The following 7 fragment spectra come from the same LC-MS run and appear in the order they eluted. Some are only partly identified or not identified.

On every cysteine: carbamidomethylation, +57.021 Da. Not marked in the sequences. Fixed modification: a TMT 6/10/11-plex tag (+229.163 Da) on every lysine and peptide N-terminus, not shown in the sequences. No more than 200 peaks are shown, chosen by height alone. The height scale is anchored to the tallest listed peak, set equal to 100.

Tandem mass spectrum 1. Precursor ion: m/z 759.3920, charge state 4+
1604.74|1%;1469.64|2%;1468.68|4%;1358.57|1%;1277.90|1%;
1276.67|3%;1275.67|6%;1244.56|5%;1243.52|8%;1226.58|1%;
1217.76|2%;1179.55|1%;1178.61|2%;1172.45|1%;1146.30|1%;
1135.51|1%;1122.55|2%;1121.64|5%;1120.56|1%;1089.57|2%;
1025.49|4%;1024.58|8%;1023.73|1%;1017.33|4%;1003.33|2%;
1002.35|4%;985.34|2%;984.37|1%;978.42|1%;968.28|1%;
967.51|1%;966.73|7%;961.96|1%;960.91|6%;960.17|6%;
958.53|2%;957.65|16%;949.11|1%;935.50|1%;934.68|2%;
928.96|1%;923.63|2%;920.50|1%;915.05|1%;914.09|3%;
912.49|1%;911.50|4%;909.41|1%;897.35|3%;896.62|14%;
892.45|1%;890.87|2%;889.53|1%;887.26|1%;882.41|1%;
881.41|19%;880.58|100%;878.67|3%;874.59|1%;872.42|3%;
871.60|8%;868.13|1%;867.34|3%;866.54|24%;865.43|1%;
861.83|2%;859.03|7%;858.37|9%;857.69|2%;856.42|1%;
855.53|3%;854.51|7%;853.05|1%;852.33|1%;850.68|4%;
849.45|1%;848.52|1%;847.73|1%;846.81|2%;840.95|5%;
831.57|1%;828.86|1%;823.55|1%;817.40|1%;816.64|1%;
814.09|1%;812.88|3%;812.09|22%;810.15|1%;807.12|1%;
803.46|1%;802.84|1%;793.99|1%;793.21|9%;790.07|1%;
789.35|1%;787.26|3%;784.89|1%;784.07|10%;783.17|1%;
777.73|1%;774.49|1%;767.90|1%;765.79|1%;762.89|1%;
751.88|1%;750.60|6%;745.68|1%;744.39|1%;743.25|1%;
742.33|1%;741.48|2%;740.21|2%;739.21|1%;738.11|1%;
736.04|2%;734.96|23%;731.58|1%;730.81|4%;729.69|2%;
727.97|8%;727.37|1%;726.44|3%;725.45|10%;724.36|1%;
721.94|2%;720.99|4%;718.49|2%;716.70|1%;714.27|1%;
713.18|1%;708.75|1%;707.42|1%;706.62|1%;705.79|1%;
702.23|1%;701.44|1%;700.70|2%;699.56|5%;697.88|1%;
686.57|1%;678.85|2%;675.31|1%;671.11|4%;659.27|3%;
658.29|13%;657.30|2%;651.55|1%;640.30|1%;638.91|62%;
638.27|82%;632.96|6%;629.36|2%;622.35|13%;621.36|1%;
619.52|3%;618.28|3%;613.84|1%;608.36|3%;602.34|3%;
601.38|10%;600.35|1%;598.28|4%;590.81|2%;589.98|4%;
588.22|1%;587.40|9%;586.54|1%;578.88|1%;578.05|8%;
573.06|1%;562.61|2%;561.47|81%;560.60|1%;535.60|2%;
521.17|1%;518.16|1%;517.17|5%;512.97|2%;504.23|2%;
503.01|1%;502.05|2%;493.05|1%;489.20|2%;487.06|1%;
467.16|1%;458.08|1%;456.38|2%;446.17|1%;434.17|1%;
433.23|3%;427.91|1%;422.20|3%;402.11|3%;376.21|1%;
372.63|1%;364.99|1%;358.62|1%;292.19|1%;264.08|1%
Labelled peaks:
402.11 → b2+
433.23 → y2+
434.17 → y2+ 13C
456.38 → y8++
561.47 → y10++
601.38 → y4+
602.34 → y4+ 13C
622.35 → b11++
638.91 → b19+++
658.29 → y5+
659.27 → y5+ 13C
734.96 → b14++
784.07 → y15++
793.21 → b24+++
812.09 → b16++
854.51 → y7+
855.53 → y7+ 13C
858.37 → b6+
880.58 → b17++
896.62 → y18++
911.50 → y8+
912.49 → y8+ 13C
957.65 → b19++
1002.35 → b8+
1003.33 → b8+ 13C
1024.58 → y9+
1025.49 → y9+ 13C
1121.64 → y10+
1122.55 → y10+ 13C
1178.61 → y11+
1179.55 → y11+ 13C
1243.52 → b11+
1244.56 → b11+ 13C
1275.67 → y12+
1276.67 → y12+ 13C
1468.68 → b14+
1469.64 → b14+ 13C
Candidate sequences:
1) GDRGENGSP(+15.99)GAPGAPGHPGPP(+15.99)GPVGPAGK: fairly confident
Calculated monoisotopic mass: 3033.5422 Da; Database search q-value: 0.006; From protein: Collagen alpha-1(III) chain (COL3A1, P02461); Location: 1032-1060

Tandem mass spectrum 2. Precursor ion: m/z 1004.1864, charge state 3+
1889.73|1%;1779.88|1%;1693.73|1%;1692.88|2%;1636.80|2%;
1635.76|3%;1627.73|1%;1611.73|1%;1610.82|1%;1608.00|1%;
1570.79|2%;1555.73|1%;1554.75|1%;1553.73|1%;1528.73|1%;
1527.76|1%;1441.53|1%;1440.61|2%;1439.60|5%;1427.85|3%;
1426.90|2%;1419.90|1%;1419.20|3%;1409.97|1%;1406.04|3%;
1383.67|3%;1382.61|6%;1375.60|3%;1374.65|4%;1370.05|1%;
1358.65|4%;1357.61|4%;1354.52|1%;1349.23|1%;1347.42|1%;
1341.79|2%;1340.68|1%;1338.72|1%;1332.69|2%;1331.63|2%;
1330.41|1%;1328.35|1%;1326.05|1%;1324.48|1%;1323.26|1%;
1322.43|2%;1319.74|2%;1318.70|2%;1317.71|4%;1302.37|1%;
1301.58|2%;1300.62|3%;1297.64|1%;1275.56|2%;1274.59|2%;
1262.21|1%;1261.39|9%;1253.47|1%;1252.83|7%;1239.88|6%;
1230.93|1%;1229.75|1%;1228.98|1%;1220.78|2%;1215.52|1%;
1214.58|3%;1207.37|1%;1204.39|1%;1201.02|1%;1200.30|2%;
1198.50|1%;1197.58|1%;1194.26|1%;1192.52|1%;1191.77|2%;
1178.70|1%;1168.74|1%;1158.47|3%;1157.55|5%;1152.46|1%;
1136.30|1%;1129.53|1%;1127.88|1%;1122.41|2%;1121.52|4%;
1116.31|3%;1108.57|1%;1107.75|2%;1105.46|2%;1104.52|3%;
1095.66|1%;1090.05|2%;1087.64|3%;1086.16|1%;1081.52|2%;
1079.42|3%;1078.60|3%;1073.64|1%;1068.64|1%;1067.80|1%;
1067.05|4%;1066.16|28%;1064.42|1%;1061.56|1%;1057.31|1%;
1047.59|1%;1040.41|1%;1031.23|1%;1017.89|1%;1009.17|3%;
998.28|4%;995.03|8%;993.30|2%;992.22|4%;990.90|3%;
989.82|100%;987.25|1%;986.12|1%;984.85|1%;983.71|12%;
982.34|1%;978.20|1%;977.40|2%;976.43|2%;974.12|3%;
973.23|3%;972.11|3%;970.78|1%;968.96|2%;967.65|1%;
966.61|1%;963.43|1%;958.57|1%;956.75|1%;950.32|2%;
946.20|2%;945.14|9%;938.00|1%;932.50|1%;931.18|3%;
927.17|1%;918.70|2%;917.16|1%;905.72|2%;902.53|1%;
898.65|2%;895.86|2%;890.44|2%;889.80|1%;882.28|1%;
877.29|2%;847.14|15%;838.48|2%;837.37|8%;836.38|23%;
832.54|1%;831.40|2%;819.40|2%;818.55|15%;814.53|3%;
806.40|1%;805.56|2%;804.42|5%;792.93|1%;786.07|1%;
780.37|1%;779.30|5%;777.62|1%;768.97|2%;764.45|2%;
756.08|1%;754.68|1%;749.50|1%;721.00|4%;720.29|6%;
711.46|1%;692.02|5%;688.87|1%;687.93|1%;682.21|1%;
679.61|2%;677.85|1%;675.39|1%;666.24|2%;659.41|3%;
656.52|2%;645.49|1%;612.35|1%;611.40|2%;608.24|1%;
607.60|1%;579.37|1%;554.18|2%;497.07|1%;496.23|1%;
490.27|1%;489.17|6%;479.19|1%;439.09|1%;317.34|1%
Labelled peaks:
489.17 → b3+
490.27 → b3+ 13C
659.41 → y14++
720.29 → b14++
768.97 → b15++
814.53 → y18++
818.55 → b16++
847.14 → b17++
945.14 → b19++
1009.17 → b21++
1104.52 → y12-NH3+
1105.46 → y12-NH3+ 13C
1121.52 → y12+
1122.41 → y12+ 13C
1157.55 → b10+
1158.47 → b10+ 13C
1214.58 → b11+
1215.52 → b11+ 13C
1261.39 → y28++
1300.62 → y14-NH3+
1301.58 → y14-NH3+ 13C
1317.71 → y14+
1357.61 → y15-NH3+
1358.65 → y15-NH3+ 13C
1374.65 → y15+
1375.60 → y15+ 13C
1382.61 → b13+
1383.67 → b13+ 13C
1439.60 → b14+
1440.61 → b14+ 13C
1570.79 → y17+
1635.76 → b16+
1636.80 → b16+ 13C
1692.88 → b17+
1693.73 → b17+ 13C
Candidate sequences:
1) SGDRGETGPAGPAGPVGPVGARGPAGPQ(+0.98)GPR at M+1: fairly confident
Calculated monoisotopic mass: 3008.5379 Da; From protein: Collagen alpha-1(I) chain (COL1A1, P02452); Location: 1063-1093

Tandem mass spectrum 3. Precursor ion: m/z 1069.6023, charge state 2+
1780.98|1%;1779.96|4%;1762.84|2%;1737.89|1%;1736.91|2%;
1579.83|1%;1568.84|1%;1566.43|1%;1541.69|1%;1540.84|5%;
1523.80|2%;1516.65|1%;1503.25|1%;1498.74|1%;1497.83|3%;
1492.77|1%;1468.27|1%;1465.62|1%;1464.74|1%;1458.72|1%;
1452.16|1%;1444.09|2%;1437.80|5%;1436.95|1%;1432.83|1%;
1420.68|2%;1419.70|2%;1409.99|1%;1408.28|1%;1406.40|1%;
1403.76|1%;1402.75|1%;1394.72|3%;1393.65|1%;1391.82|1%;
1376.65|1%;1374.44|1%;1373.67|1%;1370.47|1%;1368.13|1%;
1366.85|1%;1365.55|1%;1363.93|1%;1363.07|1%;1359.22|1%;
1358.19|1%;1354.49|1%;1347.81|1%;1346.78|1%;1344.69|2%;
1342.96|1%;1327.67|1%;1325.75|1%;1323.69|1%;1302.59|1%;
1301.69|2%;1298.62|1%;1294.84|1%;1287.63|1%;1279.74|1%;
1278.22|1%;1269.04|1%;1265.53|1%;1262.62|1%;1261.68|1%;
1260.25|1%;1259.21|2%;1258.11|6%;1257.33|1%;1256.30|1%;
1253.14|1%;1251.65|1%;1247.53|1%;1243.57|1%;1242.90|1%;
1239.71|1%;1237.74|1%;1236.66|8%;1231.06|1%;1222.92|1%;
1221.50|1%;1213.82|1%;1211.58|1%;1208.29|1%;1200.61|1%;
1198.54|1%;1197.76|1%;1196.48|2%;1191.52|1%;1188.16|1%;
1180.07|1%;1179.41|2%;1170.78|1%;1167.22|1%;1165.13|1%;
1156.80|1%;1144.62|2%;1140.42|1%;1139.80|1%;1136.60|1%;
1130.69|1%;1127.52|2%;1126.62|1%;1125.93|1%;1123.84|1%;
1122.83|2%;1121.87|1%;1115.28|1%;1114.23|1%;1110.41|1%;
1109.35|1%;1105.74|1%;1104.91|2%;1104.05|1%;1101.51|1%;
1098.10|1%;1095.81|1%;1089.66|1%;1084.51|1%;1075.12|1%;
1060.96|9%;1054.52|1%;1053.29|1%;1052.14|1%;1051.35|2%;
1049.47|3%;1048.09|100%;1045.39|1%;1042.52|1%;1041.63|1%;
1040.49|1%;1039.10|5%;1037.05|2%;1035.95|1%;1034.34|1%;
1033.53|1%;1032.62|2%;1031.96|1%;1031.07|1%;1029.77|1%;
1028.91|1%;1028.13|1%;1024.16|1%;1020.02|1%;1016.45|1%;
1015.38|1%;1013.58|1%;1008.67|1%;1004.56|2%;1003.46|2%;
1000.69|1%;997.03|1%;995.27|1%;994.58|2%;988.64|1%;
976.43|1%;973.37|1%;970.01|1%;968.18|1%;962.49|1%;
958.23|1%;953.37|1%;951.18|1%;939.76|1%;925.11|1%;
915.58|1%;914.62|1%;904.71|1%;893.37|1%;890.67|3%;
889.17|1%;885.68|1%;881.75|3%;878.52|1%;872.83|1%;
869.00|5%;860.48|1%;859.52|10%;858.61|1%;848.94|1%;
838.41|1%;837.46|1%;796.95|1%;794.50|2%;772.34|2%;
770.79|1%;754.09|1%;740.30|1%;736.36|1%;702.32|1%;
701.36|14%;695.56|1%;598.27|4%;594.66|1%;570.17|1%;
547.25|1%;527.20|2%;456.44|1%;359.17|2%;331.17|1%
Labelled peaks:
598.27 → b4+
701.36 → y6+
702.32 → y6+ 13C
772.34 → y7+
859.52 → y8+
860.48 → y8+ 13C
890.67 → y17++
1122.83 → b9+
1123.84 → b9+ 13C
1144.62 → y10+
1420.68 → b12-NH3+
1437.80 → b12+
1523.80 → y14-NH3+
1540.84 → y14+
1541.69 → y14+ 13C
1762.84 → b17+
1779.96 → y17+
1780.98 → y17+ 13C
Candidate sequences:
1) EPAAPVSIQR(+0.98)SAPGGGGK: tentative
2) EPAAPVSIQ(+0.98)RSAPGGGGK: tentative
From protein: LIM and SH3 domain protein 1 (LASP1, Q14847); Location: 188-205

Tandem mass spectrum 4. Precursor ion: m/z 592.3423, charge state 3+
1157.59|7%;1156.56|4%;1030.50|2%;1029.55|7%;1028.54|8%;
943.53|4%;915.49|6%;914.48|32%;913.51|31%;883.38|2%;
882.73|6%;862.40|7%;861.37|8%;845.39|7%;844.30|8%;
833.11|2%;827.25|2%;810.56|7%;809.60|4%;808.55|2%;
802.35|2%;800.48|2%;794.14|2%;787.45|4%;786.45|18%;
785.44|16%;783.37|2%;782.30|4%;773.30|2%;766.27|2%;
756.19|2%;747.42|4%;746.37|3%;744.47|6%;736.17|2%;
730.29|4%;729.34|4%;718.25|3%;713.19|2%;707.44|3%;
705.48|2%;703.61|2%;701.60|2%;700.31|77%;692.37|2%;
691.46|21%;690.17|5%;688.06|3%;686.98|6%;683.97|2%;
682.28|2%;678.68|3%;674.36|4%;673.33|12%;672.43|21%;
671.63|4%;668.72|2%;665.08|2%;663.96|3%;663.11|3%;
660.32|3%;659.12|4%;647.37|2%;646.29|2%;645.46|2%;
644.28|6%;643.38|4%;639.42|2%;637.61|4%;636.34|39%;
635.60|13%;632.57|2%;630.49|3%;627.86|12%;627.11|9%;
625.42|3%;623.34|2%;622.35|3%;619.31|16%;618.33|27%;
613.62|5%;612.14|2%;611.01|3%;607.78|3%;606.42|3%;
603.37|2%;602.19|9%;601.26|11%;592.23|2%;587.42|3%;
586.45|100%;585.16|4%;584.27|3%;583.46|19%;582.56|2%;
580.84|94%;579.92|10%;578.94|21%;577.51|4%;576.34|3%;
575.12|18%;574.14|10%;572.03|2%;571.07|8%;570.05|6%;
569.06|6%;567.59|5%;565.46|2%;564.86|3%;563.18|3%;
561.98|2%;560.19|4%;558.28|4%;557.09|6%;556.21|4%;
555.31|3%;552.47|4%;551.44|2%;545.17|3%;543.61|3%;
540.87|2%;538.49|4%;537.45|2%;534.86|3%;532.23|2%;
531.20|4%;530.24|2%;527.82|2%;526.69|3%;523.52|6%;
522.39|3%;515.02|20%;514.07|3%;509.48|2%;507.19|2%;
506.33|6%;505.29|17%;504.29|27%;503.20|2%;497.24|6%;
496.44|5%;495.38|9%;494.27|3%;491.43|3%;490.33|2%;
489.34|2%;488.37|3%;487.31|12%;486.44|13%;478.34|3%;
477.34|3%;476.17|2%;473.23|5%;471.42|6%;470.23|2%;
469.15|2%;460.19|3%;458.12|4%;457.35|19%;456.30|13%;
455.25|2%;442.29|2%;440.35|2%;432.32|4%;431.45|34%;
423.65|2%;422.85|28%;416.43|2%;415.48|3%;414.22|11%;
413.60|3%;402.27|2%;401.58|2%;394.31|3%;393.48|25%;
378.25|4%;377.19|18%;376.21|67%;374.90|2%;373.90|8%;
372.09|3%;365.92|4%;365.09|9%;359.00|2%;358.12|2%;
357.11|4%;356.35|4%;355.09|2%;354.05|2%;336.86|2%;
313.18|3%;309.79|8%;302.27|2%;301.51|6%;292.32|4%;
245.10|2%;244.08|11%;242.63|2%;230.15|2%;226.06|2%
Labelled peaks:
309.79 → y3++
376.21 → y1+
377.19 → y1+ 13C
393.48 → b5++
431.45 → y5++
456.30 → b2+
457.35 → b6++
495.38 → y6++
504.29 → y2+
515.02 → b7++
578.94 → b8++
618.33 → y3+
636.34 → b9++
672.43 → b4+
673.33 → b4+ 13C
700.31 → b10++
746.37 → y4+
785.44 → b5+
861.37 → y5+
913.51 → b6+
1028.54 → b7+
1156.56 → b8+
Candidate sequences:
1) LITDLQDQNQK at M+1: fairly confident
Calculated monoisotopic mass: 1773.0038 Da

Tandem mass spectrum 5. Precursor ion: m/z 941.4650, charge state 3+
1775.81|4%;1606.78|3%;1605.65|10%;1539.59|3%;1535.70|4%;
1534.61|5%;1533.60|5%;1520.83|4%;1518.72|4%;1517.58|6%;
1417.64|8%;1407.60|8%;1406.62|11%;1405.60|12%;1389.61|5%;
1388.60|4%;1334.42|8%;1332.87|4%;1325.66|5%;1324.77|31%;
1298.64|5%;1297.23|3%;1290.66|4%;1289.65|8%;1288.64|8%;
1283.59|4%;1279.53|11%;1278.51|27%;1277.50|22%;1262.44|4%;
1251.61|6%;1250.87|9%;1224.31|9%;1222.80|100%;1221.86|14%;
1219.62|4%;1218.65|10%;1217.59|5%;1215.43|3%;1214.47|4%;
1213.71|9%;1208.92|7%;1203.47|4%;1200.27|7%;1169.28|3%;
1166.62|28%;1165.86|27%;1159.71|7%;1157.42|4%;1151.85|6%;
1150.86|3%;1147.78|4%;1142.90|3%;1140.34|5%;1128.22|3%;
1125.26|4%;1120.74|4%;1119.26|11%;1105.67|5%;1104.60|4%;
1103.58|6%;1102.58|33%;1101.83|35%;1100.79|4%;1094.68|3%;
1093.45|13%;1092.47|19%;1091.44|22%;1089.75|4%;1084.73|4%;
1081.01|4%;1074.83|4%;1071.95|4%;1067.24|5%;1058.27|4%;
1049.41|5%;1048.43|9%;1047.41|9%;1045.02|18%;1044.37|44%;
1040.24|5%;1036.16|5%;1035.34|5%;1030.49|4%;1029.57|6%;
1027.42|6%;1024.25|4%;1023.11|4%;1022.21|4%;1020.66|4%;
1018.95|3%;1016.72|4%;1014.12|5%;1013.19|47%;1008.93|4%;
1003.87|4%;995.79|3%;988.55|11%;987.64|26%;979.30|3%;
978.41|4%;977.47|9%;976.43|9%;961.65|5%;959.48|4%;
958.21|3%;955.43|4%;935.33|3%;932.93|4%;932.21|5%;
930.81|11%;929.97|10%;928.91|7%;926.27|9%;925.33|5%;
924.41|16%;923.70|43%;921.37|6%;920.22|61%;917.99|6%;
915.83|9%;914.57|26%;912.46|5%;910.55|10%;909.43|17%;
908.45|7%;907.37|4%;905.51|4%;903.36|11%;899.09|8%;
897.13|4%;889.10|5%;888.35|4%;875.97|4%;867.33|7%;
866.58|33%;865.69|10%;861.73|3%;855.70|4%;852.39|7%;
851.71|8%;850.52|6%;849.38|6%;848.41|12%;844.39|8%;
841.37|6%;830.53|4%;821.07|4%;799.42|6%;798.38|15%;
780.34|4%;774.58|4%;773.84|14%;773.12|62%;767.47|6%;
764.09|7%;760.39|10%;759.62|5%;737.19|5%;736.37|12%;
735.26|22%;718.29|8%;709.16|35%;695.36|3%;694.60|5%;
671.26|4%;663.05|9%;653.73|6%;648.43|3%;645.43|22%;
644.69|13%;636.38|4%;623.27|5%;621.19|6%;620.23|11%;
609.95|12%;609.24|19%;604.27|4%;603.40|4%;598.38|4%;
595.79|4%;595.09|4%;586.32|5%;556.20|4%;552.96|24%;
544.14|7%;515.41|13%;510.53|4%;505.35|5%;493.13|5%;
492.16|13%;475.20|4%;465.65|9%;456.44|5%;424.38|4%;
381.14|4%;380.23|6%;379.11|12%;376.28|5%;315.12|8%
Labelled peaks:
379.11 → y3+
492.16 → y4+
493.13 → y4+ 13C
552.96 → b8++
609.24 → b9++
620.23 → y5+
623.27 → b3+
644.69 → b10++
709.16 → b11++
718.29 → y6-NH3+
735.26 → y6+
736.37 → y6+ 13C
760.39 → b4+
773.12 → b12++
848.41 → y7+
849.38 → y7+ 13C
866.58 → b13++
923.70 → b14++
976.43 → y8+
1044.37 → b16++
1047.41 → b7+
1091.44 → y9+
1101.83 → b17++
1165.86 → b18++
1213.71 → b19-H2O++
1217.59 → b9+
1222.80 → b19++
1250.87 → b20++
1277.50 → y10+
1288.64 → b10+
1324.77 → b21++
1405.60 → y11+
1406.62 → y11+ 13C
1417.64 → b11+
1534.61 → y12+
1535.70 → y12+ 13C
1605.65 → y13+
1606.78 → y13+ 13C
1775.81 → y15+
Candidate sequences:
1) YTEHSTVGLAQ(+0.98)QWDQLDQLGM(+15.99)R: tentative
2) YTEHSTVGLAQQ(+0.98)WDQLDQLGM(+15.99)R: doubtful
3) YTEHSTVGLAQQWDQ(+0.98)LDQLGM(+15.99)R: doubtful
4) YTEHSTVGLAQQWDQLDQ(+0.98)LGM(+15.99)R: doubtful

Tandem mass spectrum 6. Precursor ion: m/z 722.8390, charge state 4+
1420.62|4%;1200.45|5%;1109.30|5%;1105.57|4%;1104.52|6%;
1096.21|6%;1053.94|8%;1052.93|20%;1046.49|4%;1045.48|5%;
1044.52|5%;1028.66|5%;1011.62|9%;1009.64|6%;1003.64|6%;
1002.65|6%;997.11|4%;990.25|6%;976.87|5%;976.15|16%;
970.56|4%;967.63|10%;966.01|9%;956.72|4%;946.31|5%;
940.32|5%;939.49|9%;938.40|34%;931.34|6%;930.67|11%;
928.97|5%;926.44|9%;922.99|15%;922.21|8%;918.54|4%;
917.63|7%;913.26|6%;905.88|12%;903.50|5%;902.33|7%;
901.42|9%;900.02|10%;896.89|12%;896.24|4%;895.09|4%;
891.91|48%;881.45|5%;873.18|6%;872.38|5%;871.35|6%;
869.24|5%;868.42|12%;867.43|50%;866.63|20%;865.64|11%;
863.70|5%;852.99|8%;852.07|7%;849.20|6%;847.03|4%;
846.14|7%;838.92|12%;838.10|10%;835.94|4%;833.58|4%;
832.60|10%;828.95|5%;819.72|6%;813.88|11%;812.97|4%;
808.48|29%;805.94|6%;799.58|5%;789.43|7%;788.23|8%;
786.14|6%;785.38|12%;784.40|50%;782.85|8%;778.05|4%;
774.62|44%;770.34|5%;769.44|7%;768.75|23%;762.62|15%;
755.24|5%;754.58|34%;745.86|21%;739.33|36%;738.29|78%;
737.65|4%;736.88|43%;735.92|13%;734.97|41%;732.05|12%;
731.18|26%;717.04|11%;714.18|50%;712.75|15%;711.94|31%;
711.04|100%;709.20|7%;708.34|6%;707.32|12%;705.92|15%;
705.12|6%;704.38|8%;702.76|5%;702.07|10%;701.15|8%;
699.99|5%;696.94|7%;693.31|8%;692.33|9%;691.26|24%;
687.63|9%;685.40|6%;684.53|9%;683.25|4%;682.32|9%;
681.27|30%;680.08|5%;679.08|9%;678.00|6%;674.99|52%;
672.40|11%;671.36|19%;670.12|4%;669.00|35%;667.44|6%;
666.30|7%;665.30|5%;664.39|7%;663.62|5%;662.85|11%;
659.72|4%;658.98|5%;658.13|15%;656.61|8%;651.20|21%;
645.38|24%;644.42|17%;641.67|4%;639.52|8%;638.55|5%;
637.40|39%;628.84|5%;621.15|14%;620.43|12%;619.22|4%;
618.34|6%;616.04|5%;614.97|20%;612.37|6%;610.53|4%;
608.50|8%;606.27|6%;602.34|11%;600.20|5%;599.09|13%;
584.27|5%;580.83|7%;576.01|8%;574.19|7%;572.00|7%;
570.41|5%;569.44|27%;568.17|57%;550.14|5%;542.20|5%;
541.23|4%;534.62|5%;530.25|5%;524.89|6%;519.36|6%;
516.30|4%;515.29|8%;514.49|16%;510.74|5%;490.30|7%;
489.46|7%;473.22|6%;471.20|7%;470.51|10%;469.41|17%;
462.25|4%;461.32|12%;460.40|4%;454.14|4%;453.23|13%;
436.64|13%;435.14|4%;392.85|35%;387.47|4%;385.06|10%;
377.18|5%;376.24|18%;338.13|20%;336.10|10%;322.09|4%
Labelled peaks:
338.13 → y2+
392.85 → b5++
453.23 → y3+
454.14 → y3+ 13C
530.25 → a3+
568.17 → y4+
637.40 → b10++
671.36 → b4+
672.40 → b4+ 13C
681.27 → y5+
682.32 → y5+ 13C
691.26 → y12++
734.97 → y13++
738.29 → y6+
739.33 → y6+ 13C
754.58 → b12++
784.40 → b5+
785.38 → b5+ 13C
808.48 → y14++
865.64 → y15++
867.43 → y7+
868.42 → y7+ 13C
871.35 → b6+
926.44 → b15++
938.40 → y8+
939.49 → y8+ 13C
966.01 → y17++
976.15 → b16++
1011.62 → b17++
1052.93 → y19++
1420.62 → b11+
Candidate sequences:
1) ACPLISSSNNFSPSCVAEGLDDYR: confident
Calculated monoisotopic mass: 2887.3319 Da; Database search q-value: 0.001; From protein: Laminin subunit alpha-2 (LAMA2, P24043); Location: 1470-1493

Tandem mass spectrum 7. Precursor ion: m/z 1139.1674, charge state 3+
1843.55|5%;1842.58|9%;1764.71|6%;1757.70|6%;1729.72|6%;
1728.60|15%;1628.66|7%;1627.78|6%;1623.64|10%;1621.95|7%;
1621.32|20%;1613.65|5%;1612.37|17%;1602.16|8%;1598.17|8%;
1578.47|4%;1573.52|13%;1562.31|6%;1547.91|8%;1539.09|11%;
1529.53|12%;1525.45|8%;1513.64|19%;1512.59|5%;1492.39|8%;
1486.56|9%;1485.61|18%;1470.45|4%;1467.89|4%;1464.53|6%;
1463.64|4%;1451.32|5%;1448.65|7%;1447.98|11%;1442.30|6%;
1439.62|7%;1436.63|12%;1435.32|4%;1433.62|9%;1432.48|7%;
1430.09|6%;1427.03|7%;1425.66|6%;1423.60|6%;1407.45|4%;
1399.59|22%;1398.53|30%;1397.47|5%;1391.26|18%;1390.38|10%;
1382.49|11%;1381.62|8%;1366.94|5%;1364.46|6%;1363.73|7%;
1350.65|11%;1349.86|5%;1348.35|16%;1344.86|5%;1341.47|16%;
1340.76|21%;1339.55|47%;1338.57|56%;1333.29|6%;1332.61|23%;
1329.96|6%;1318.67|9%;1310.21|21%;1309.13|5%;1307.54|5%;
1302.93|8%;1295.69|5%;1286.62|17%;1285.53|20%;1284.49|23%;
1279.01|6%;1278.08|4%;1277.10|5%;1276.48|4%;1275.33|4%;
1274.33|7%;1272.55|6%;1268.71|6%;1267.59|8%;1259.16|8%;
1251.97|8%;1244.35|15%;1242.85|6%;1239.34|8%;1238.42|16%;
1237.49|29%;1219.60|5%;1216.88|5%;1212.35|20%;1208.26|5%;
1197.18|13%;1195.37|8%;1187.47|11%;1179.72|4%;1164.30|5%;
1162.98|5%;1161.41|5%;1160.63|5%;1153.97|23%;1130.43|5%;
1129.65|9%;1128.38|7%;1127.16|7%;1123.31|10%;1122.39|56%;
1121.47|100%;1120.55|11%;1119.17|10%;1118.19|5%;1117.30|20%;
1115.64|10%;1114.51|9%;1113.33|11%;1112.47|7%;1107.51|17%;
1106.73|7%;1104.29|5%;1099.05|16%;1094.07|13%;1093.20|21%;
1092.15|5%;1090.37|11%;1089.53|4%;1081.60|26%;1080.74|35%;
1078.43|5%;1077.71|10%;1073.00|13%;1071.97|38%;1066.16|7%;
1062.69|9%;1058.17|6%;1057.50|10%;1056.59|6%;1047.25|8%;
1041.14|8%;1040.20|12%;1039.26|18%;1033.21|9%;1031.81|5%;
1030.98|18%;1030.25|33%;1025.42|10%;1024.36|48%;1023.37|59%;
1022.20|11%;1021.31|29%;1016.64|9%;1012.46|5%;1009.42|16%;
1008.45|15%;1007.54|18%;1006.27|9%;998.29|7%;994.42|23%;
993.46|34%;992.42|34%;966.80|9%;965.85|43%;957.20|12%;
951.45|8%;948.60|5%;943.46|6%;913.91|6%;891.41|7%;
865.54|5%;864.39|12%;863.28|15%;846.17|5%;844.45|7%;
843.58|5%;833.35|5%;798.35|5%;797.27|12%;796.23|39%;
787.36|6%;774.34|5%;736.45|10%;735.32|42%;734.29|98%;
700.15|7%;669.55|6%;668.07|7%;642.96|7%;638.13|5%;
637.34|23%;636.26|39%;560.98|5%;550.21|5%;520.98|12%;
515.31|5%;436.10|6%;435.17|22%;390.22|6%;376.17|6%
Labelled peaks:
390.22 → b1+
435.17 → y3+
436.10 → y3+ 13C
550.21 → y4+
636.26 → b3+
734.29 → y6+
735.32 → y6+ 13C
796.23 → b4+
797.27 → b4+ 13C
863.28 → y7+
965.85 → b14++
992.42 → b6+
1009.42 → y17++
1023.37 → y8+
1024.36 → y8+ 13C
1030.25 → b15-H2O++
1090.37 → b16++
1121.47 → b7+
1122.39 → b7+ 13C
1197.18 → b18++
1212.35 → y20++
1237.49 → y10+
1238.42 → y10+ 13C
1284.49 → b8+
1285.53 → b8+ 13C
1332.61 → b20-H2O++
1338.57 → y11+
1339.55 → y11+ 13C
1341.47 → b20++
1382.49 → b9-NH3+
1390.38 → y23++ or b21++
1433.62 → b22++
1485.61 → y12+
1486.56 → y12+ 13C
1513.64 → b10+ or y25++
1547.91 → b24++
1621.32 → b25++
1628.66 → b11+
Candidate sequences:
1) CFVCPVEYN(+0.98)NDTNSFTVDCEPSDLFR: doubtful
2) CFVCPVEYNN(+0.98)DTNSFTVDCEPSDLFR: doubtful
3) CFVCPVEYNNDTN(+0.98)SFTVDCEPSDLFR: doubtful
From protein: Phosphatidate cytidylyltransferase 2 (CDS2, O95674); Location: 286-311

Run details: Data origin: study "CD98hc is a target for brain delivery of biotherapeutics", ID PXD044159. The sample was prepared from Homo sapiens. The study engineers an Fc-based transport vehicle binding CD98hc (SLC3A2) to carry antibodies across the blood-brain barrier, and characterises its kinetics and biodistribution in knock-in mice and cynomolgus monkeys. These runs are TMT-multiplexed proteomics of isolated brain vessels (capillaries), likely used to profile membrane transporter targets such as CD98hc at the blood-brain barrier. The runs are two TMT sets, each split into 8 high-pH fractions. Digestion enzyme: trypsin. Instrument: Orbitrap Fusion (fragmentation by CID). Fragment tolerance: 0.5 m/z.